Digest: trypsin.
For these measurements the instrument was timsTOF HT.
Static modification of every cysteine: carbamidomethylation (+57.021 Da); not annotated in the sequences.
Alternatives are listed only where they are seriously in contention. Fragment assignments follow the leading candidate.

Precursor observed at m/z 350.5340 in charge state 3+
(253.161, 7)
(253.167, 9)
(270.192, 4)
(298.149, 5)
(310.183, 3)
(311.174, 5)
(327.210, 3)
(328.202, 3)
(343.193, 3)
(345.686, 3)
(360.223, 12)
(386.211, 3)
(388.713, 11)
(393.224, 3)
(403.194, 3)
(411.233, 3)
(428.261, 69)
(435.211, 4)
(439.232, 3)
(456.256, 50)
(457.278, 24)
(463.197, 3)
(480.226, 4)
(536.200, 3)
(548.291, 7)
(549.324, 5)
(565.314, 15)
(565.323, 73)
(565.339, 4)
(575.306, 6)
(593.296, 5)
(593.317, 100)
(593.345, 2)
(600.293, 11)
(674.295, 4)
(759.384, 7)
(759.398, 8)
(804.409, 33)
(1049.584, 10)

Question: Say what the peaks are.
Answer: 360.223 is y3 +NVK, 457.278 is y4 +P, 270.192 is b2 +LR, 327.210 is b3 +G, 456.256 is b4 +E, 593.317 is b5 +H, 345.686 is b6²⁺ +P, 804.409 is b7 +N, 343.193 is y3-NH3, 253.167 is b2-NH3, 310.183 is b3-NH3, 439.232 is b4-NH3, 575.306 is b5-H2O, 428.261 is a4, 565.323 is a5, 1049.584 is precursor

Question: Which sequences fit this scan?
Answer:
1. LRGEHPNVK (99%)

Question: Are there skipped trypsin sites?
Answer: 1 altogether: after R2.

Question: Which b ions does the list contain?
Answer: b2, b3, b4, b5, b6 and b7.